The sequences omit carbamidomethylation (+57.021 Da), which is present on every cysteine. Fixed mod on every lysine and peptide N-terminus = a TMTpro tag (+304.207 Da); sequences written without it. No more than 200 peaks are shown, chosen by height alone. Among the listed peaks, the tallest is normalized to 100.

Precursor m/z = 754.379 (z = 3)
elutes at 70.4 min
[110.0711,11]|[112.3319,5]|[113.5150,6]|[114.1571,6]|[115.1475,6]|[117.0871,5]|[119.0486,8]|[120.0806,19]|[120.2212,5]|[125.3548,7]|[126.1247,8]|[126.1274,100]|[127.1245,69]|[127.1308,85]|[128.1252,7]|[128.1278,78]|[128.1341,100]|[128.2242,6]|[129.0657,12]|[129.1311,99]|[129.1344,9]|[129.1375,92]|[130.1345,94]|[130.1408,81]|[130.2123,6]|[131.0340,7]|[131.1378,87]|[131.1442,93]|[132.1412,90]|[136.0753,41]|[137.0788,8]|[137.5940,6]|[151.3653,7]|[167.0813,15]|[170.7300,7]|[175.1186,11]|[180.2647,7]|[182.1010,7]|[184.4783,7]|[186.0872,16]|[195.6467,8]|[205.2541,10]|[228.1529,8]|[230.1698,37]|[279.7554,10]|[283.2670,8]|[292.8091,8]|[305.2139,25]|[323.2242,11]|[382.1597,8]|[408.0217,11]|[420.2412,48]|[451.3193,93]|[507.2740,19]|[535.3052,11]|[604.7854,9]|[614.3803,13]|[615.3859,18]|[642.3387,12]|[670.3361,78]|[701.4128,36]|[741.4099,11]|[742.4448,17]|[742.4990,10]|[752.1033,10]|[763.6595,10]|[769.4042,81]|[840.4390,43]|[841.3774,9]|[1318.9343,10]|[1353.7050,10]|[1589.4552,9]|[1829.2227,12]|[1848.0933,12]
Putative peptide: N(+0.98)SYVAGQYDDAASYK 99%
PTMs: deamidation on N1
Molecular formula: C88[13C]14H151N19[15N]4O34
Monoisotopic mass: 2260.1145 Da
Explained intensity: 79%
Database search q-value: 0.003
Protein's organism: Mus musculus
Measured neutral mass: 2260.115 Da
Order taken from the database: G6-A12
Fragment ions:
mz,ion
126.1247,tag reporter
126.1274,tag reporter
127.1245,tag reporter
127.1308,tag reporter
128.1252,tag reporter
128.1278,tag reporter
128.1341,tag reporter
129.0657,internal-AG
129.1311,tag reporter
129.1344,tag reporter
129.1375,tag reporter
130.1345,tag reporter
130.1408,tag reporter
131.1378,tag reporter
131.1442,tag reporter
132.1412,tag reporter
136.0753,imm. Y
137.0788,imm. Y M+1
186.0872,internal-GQ
305.2139,tag ion
420.2412,b1
451.3193,y1
507.2740,b2
614.3803,y2
642.3387,a3
670.3361,b3
701.4128,y3
741.4099,a4
769.4042,b4
840.4390,b5

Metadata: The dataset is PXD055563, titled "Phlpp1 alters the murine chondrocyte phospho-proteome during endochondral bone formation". This sample is of Mus musculus origin. Conditions of this sample: material: chondrocytes; extract: total protein (unenriched); fraction: 06. The sample was digested using trypsin. Instrument = Orbitrap Fusion Lumos.